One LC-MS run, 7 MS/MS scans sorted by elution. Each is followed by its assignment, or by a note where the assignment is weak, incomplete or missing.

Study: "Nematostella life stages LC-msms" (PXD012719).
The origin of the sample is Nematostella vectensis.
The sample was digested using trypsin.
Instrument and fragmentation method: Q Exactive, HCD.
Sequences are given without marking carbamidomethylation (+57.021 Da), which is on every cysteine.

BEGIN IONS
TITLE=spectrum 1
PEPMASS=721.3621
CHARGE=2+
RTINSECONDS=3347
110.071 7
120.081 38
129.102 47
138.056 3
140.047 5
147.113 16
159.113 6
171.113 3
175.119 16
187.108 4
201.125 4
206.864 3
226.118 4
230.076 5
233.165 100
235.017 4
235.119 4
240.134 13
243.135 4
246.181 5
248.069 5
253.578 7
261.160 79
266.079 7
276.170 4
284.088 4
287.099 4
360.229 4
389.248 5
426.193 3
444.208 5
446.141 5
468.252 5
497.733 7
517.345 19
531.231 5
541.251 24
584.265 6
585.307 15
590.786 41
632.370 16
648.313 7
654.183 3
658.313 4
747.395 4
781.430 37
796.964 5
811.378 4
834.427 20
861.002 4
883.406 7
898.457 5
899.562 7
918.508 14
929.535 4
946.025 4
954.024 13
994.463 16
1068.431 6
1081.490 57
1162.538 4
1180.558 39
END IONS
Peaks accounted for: 233.165 = a2, 261.160 = b2, 1081.490 = y9, 590.786 = y10++, 1180.558 = y10, 120.081 = imm F, 541.251 = y9++, 834.427 = y7, 517.345 = y4, 175.119 = y1, 994.463 = y8, 632.370 = y5, 497.733 = y8++, 159.113 = int VS-CO, 389.248 = y3, 248.069 = int SC, 360.229 = b3, 747.395 = y6, 1162.538 = y10-H2O, 187.108 = int VS
Putative IDs:
1. FIVSCSDDKTLR as its M+1 isotope, probability 99%
Neutral mass: 1440.710 Da (M+1 peak); Order not fixed by the main ion series: F1-I2, T10-L11

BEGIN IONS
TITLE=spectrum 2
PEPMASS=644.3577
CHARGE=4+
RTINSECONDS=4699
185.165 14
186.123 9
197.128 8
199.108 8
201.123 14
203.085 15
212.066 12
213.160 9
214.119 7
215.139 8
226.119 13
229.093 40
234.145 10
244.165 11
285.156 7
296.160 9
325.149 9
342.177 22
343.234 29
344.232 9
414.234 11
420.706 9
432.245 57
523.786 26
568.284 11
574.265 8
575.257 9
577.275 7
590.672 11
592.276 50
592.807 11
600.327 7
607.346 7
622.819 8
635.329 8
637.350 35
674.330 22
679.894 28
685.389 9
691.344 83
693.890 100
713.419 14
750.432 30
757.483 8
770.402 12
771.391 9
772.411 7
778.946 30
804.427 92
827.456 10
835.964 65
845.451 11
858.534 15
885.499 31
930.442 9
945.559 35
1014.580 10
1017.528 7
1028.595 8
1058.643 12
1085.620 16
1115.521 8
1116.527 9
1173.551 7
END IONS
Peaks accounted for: 693.890 = b13++, 804.427 = y7, 691.344 = y6, 835.964 = b16++, 432.245 = y4, 592.276 = y5, 637.350 = b12++, 885.499 = b17++, 778.946 = b15++, 750.432 = b14++, 185.165 = int VL-CO, 414.234 = y4-H2O, 590.672 = b17+++, 234.145 = y2, 827.456 = b16-NH3++, 186.123 = int NV-CO, 344.232 = b3, 213.160 = int VL, 574.265 = y5-H2O, 199.108 = int PT, 600.327 = b11-NH3++, 285.156 = int IGN, 214.119 = int NV
Putative IDs:
1. KKSPELLHEGPGIIGNVLVCPTSK as its M+1 isotope, probability 90%
Neutral mass: 2573.402 Da (M+1 peak); Order not fixed by the main ion series: K1-S3, P4-G12, P21-T22, S23-K24

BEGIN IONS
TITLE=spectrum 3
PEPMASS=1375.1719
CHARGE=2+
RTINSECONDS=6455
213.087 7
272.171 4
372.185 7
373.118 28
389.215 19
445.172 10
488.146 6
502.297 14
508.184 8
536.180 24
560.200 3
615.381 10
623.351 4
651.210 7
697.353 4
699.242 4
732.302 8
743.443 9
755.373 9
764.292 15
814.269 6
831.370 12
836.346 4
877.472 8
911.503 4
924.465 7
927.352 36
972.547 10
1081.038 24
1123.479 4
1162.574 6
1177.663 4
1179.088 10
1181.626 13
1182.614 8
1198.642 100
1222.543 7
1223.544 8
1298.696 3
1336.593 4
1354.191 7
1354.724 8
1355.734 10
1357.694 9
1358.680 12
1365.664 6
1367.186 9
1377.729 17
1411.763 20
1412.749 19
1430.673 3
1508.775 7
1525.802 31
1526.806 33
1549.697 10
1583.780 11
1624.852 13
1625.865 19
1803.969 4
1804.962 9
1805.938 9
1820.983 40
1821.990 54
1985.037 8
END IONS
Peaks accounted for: 1198.642 = y10, 1821.990 = y17 isotope, 1820.983 = y17, 927.352 = b7, 1526.806 = y14 isotope, 1525.802 = y14, 373.118 = int PDC, 536.180 = int PDCY, 1411.763 = y13, 1625.865 = y15 isotope, 389.215 = y3, 764.292 = b6, 502.297 = y4, 1181.626 = y10-NH3, 1624.852 = y15, 972.547 = y8, 615.381 = y5, 1355.734 = y12 isotope, 1549.697 = b14, 743.443 = y6, 1804.962 = y17-NH3 isotope, 1223.544 = b10 isotope, 1354.724 = y12, 732.302 = int PDCYPV, 1508.775 = y14-NH3, 1222.543 = b10, 372.185 = y3-NH3, 213.087 = int DP, 1365.664 = p-NH3++, 488.146 = int DPDC, 1803.969 = y17-NH3, 697.353 = int PETQQL, 1123.479 = b9, 1336.593 = b11
Putative IDs:
1. YLDPDCYPVVNGGVPETQQLLNQK as its M+2 isotope, probability 99%
Neutral mass: 2748.329 Da (M+2 peak); Order not fixed by the main ion series: Y1-C6, P8-V9, G13-V14, P15-E16, T17-Q18, N22-K24

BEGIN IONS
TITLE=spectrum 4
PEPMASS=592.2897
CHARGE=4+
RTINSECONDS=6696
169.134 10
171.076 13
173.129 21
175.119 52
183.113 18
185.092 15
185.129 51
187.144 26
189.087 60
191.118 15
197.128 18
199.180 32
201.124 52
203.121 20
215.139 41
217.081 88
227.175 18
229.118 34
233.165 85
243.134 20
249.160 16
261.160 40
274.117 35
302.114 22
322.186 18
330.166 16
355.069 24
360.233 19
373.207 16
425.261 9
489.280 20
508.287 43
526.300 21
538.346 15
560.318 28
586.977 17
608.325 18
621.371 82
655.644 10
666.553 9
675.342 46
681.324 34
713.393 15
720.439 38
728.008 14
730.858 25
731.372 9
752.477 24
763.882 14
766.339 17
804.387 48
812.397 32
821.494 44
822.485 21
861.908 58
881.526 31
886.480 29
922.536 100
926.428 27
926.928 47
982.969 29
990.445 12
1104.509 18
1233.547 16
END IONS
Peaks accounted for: 861.908 = y14++, 185.129 = b2, 804.387 = y7, 926.928 = y15++ isotope, 675.342 = y6, 681.324 = y11++, 982.969 = y16++, 560.318 = y5, 926.428 = y15++, 730.858 = y12++, 489.280 = y4, 360.233 = y3, 1104.509 = y9, 330.166 = int LSE, 1233.547 = y10, 990.445 = y8, 655.644 = y16+++
Putative IDs:
1. ALSELEDFVKENWEDAEGRK as its M+1 isotope, probability 99%
Neutral mass: 2365.130 Da (M+1 peak); Order not fixed by the main ion series: A1-L2, S3-E4, D7-F8, G18-K20

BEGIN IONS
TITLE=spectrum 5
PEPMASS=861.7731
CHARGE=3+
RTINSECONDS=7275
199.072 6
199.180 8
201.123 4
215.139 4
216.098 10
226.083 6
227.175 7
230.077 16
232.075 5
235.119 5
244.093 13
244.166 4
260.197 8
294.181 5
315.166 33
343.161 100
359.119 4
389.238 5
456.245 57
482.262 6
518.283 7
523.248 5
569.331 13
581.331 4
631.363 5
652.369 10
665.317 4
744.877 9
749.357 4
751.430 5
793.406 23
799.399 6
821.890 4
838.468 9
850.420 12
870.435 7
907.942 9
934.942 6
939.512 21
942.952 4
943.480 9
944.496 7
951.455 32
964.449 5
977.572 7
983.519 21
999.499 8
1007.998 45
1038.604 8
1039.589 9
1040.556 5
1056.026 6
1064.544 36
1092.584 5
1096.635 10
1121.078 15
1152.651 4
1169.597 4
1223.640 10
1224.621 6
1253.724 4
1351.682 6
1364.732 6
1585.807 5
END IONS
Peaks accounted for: 343.161 = b3, 456.245 = b4, 1007.998 = y17++, 1064.544 = y18++, 315.166 = a3, 951.455 = y16++, 793.406 = y13++, 230.077 = b2, 1121.078 = y19++, 569.331 = b5, 850.420 = y14++, 1223.640 = y10, 907.942 = y15++, 744.877 = y12++, 199.180 = int LL-CO, 260.197 = y2, 999.499 = y17-NH3++, 977.572 = y8, 227.175 = int LL, 518.283 = y4, 1351.682 = y11, 1056.026 = y18-NH3++, 389.238 = y3, 235.119 = int PH, 1585.807 = y13, 1092.584 = y9, 631.363 = y5, 751.430 = b7-H2O, 201.123 = int IS, 942.952 = y16-NH3++
Putative IDs:
1. (carb)-ADLLIISDNPHQMDAFKLEEIK, probability 85%
2. none of these, probability 15%
Neutral mass: 2582.297 Da; Order not fixed by the main ion series: A1-D2, A15-K17, I21-K22

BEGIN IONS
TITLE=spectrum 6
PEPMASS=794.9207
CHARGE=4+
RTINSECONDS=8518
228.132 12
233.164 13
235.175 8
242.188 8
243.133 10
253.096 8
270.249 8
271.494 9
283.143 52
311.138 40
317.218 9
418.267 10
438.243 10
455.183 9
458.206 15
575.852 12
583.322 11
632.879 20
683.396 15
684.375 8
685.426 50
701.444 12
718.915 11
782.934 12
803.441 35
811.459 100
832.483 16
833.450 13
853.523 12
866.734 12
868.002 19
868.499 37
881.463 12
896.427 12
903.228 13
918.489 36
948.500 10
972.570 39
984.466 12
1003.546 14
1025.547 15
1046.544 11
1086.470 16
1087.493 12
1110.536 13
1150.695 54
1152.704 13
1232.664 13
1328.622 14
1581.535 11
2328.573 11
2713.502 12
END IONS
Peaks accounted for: 811.459 = y15++, 1150.695 = y10, 283.143 = a2, 311.138 = b2, 868.499 = y16++ isotope, 632.879 = y11++, 868.002 = y16++, 1086.470 = b9, 683.396 = y12++, 458.206 = b3, 1328.622 = b11, 575.852 = y10++, 782.934 = y14++, 853.523 = y7, 718.915 = y13++, 243.133 = int LE, 418.267 = y7-H2O++, 242.188 = int LK
Putative IDs:
1. FYFIGDDDLLEILGQATNPTVIQSHLKK as its M+1 isotope, probability 90%
Neutral mass: 3175.654 Da (M+1 peak); Order not fixed by the main ion series: F1-Y2, I4-L9, L10-E11, P19-V21, I22-K28

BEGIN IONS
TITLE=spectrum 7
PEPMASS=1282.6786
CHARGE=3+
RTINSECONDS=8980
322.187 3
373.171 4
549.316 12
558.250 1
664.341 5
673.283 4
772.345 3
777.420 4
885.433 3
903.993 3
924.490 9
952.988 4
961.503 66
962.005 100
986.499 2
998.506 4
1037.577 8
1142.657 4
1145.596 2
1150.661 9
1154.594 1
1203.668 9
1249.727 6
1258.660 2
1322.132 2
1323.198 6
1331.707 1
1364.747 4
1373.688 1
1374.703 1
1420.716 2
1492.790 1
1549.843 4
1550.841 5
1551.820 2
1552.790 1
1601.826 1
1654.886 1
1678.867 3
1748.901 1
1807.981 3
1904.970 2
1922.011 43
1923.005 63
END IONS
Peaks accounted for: no ion series assigned
Putative IDs: not identified
Neutral mass: 3845.014 Da